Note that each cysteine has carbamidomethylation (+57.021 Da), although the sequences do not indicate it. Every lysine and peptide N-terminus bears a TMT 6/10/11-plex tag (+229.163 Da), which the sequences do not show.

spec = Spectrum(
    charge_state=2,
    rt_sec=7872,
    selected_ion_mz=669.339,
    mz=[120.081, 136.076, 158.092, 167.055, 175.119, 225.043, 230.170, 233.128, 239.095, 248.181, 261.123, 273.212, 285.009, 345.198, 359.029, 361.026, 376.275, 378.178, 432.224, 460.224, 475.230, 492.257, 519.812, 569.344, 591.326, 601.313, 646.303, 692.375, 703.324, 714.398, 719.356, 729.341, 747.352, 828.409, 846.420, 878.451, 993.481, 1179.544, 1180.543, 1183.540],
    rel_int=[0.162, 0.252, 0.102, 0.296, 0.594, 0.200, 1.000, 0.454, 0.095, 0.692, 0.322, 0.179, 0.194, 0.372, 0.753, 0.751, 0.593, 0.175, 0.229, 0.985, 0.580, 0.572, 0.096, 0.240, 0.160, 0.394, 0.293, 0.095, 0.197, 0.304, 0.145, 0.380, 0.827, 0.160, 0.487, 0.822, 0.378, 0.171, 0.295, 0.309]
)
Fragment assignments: 175.12 y1, 492.26 y4, 591.33 y5, 692.38 y6, 878.45 y7, 993.48 y8, 345.20 b1, 460.22 b2, 646.30 b3, 747.35 b4, 846.42 b5, 158.09 y1-NH3, 378.18 y3-NH3, 475.23 y4-NH3, 729.34 b4-H2O, 828.41 b5-H2O, 719.36 a4, 233.13 int PY-CO, 261.12 int PY, 136.08 imm Y, 230.17 intact tag
Top hit: DDWTVPYGR, 99%
Modifications: only the fixed ones
Chemical formula: C58[13C]4H89N14[15N]O18
Calculated monoisotopic mass: 1336.6615 Da
Backbone bonds with an ion: 6 of 8
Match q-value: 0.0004
Precursor neutral mass: 1336.663 Da

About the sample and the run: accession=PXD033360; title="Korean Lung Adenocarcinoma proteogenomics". Organism(s): Homo sapiens. Conditions of this sample: material: lung tissue; clinical group: never-smoker lung adenocarcinoma without EGFR or ALK alteration; extract: tryptic peptides, high-pH reversed-phase fraction, global proteome; fraction: 5. For digestion, trypsin was used. For these measurements the instrument was Q Exactive and fragmentation was done by HCD.